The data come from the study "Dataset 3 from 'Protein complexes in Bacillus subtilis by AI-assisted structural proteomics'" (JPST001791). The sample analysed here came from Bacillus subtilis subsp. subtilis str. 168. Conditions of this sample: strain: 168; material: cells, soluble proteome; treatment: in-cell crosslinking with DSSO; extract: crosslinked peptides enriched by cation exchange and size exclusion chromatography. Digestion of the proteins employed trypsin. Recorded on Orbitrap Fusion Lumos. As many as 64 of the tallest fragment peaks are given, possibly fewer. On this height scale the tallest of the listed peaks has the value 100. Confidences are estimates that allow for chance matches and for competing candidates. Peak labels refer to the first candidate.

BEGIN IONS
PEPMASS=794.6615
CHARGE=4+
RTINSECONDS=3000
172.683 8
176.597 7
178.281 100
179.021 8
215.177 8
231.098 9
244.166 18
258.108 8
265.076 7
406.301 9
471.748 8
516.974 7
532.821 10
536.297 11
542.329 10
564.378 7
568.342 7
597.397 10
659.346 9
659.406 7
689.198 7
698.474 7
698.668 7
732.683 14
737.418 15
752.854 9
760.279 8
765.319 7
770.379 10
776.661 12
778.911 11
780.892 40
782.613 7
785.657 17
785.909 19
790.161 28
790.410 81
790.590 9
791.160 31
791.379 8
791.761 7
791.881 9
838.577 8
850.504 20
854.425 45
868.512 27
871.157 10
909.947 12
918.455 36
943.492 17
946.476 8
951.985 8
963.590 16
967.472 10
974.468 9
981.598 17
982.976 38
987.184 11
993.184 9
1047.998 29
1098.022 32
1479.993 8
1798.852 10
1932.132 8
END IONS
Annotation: 244.166 y2 +PK, 943.492 y8, 536.297 y9²⁺ +K, 659.346 y11²⁺ +M[Oxidation]V, 780.892 y13²⁺ +NE, 854.425 y14²⁺ +F, 918.455 y15²⁺ +Q, 982.976 y16²⁺ +E, 698.668 y17³⁺ +E, 1098.022 y18²⁺ +T, 868.512 b8, 981.598 b9 +L, 909.947 y15-NH3²⁺, 974.468 y16-NH3²⁺, 737.418 b7-H2O, 850.504 b8-H2O, 963.590 b9-H2O, 532.821 b10-H2O²⁺, 790.161 prec-H2O⁴⁺, 790.410 prec-NH3⁴⁺, 231.098 internal TE, 258.108 internal EQ
Interpretation: EAALKLELLTEEQFNEM[Oxidation]VKPEDMVKPK [fairly high, 90%]
Modifications: oxidation on M17 | Monoisotopic mass: 3174.6192 Da | Share of listed intensity explained: 50% | Bond coverage: 11 of 26 | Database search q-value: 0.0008 | From protein: Fumarate hydratase class II (fumC, P07343) | Protein positions: 435-461 | Neutral mass: 3174.617 Da | Residues whose order the peaks leave open: E1-L8, N15-E16, M17-V18, P20-K25, P26-K27